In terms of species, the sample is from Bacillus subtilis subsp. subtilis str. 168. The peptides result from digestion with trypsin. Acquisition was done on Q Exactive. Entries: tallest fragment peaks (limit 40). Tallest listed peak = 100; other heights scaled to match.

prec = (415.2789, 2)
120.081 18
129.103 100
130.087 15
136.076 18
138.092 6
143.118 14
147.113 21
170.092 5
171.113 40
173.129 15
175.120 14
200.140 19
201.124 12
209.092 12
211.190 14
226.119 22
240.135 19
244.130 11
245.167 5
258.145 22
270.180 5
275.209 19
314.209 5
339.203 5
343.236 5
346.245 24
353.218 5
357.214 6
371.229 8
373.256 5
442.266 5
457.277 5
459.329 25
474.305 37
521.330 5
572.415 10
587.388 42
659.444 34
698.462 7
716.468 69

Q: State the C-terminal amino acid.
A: Lysine (K)

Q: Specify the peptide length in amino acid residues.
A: Number of residues: 8.

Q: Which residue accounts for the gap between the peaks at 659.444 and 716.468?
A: Spacing 57.024 -> glycine (G), residue mass 57.021.

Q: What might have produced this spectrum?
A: LGSLIAKK
ID confidence: 0.99

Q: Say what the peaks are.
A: y1-H2O = 129.10, y7 = 716.47, b2 = 171.11, y6 = 659.44, y4 = 459.33, y3 = 346.25, b3 = 258.15, y1 = 147.11, b3-H2O = 240.14, internal AK = 200.14, y2 = 275.21, y1-NH3 = 130.09, internal SL-CO = 173.13, a2 = 143.12, internal SL = 201.12, y5 = 572.42, b4 = 371.23, y7-H2O = 698.46, internal SLI = 314.21, a4 = 343.24, b4-H2O = 353.22

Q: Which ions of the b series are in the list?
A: b2, b3 and b4.

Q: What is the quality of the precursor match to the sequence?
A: The error is 0.0 ppm relative to the theoretical m/z of 415.2789.

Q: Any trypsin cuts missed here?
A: Missed after K7; count 1.

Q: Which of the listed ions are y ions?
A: y1, y2, y3, y4, y5, y6 and y7.